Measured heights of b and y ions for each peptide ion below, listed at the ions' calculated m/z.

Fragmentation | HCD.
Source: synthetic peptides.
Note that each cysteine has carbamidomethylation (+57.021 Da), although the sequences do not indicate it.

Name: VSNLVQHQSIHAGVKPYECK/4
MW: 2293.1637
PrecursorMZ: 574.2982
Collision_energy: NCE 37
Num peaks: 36
147.113 18 y1
187.108 25 b2
301.151 13 b3
307.143 65 y2
348.655 5 y5++
396.866 4 y10+++
412.702 5 y6++
414.235 13 b4
436.186 13 y3
490.747 4 y8++
526.266 15 y9++
551.944 13 y14+++
594.630 4 y15+++
594.795 27 y10++
599.249 13 y4
627.653 11 y16+++
651.337 5 y11++
665.347 11 y17+++
686.360 9 b13++
694.853 11 y12++
696.302 100 y5
703.362 11 y18+++
732.372 20 y19+++
758.882 13 y13++
824.397 25 y6
827.412 40 y14++
891.441 16 y15++
923.466 7 y7
940.975 22 y16++
980.487 31 y8
997.517 5 y17++
1051.524 31 y9
1188.583 15 y10
1301.667 4 y11
1388.699 9 y12
1516.758 4 y13

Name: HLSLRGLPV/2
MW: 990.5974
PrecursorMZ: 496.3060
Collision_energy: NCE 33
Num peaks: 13
215.139 33 y2
251.150 40 b2
304.187 1 b5++
332.698 3 b6++
338.182 2 b3
389.240 11 b7++
437.767 5 b8++
541.346 2 y5
654.430 5 y6
664.389 3 b6
741.462 100 y7
777.473 15 b7
854.546 63 y8

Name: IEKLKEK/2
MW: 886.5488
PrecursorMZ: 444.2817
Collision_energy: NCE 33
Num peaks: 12
147.113 32 y1
243.134 30 b2
276.155 24 y2
323.218 14 y5++
371.229 29 b3
387.740 18 y6++
404.250 42 y3
484.313 9 b4
517.334 60 y4
645.429 100 y5
741.451 4 b6
774.472 97 y6

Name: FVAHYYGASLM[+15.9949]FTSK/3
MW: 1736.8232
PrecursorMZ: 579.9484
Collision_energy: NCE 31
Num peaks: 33
147.113 19 y1
234.145 31 y2
247.144 16 b2
309.655 1 b5++
315.152 4 y5++
318.181 2 b3
335.193 29 y3
371.694 12 y6++
415.210 7 y7++
419.698 3 b7++
450.728 2 y8++
455.240 21 b4
482.261 50 y4
498.732 5 b9++
555.274 2 b10++
618.303 26 b5
629.296 100 y5
702.326 4 b12++
710.832 4 y12++
742.380 35 y6
746.350 14 y13++
781.367 13 b6
795.885 3 y14++
829.412 30 y7
838.388 31 b7
900.450 11 y8
909.425 29 b8
957.471 13 y9
996.457 23 b9
1109.542 3 b10
1120.534 7 y10
1256.577 1 b11
1283.598 6 y11

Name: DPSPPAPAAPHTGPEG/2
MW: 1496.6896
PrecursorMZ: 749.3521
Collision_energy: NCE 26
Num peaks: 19
213.087 4 b2
300.119 6 b3
302.135 3 y3
359.156 1 y4
397.172 3 b4
460.204 2 y5
467.225 2 y10++
551.270 3 y12++
565.262 5 b6
599.796 100 y13++
643.312 5 y14++
691.839 2 y15++
694.315 5 y7
765.353 1 y8
933.442 15 y10
1004.480 2 y11
1101.532 12 y12
1198.585 5 y13
1285.617 1 y14

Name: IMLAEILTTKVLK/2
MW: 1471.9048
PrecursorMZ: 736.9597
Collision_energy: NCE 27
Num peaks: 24
147.113 20 y1
245.132 86 b2
260.197 20 y2
358.216 38 b3
359.265 9 y3
429.253 14 b4
487.360 6 y4
522.837 2 y9++
558.296 27 b5
588.408 14 y5
614.897 100 y11++
671.380 30 b6
680.418 49 y12++
689.456 48 y6
784.464 8 b7
802.540 72 y7
885.511 5 b8
915.624 58 y8
1044.666 58 y9
1115.703 72 y10
1213.722 21 b11
1228.787 60 y11
1326.807 13 b12
1359.828 3 y12

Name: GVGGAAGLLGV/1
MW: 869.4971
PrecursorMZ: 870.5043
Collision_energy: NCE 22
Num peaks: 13
288.192 3 y3
342.177 2 b5
401.276 1 y4
413.214 10 b6
458.297 8 y5
470.236 9 b7
529.334 12 y6
583.320 61 b8
600.372 3 y7
657.393 3 y8
696.404 100 b9
714.414 16 y9
753.425 24 b10

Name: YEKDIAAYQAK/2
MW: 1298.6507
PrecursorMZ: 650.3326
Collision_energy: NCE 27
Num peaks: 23
147.113 9 y1
218.150 14 y2
293.113 22 b2
346.208 8 y3
421.208 5 b3
477.732 1 b8++
504.280 100 y9++
509.272 14 y4
536.235 25 b4
541.761 2 b9++
568.801 17 y10++
580.309 20 y5
649.319 18 b5
651.346 54 y6
720.356 7 b6
764.430 27 y7
791.393 8 b7
879.457 57 y8
954.457 5 b8
1007.552 32 y9
1082.515 4 b9
1136.595 4 y10
1153.552 3 b10

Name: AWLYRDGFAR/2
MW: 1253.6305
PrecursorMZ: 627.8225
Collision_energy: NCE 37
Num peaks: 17
175.119 100 y1
246.156 5 y2
258.124 97 b2
283.140 82 y5++
361.191 3 y6++
371.208 13 b3
393.224 3 y3
442.722 7 y7++
450.246 75 y4
499.264 8 y8++
565.273 22 y5
592.304 7 y9++
690.372 7 b5
805.399 28 b6
862.421 5 b7
1009.489 8 b8
1080.526 10 b9

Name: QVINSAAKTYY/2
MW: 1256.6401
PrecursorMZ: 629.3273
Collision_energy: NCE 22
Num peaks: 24
182.081 44 y1
228.134 75 b2
341.218 19 b3
345.145 32 y2
446.192 7 y3
455.261 7 b4
457.259 7 b9++
459.222 5 y8++
515.764 11 y9++
538.790 16 b10++
542.293 4 b5
565.298 3 y10++
574.287 18 y4
613.330 4 b6
645.324 29 y5
684.367 6 b7
716.361 27 y6
803.393 38 y7
812.462 6 b8
913.510 20 b9
917.436 70 y8
1030.520 100 y9
1076.573 11 b10
1129.589 4 y10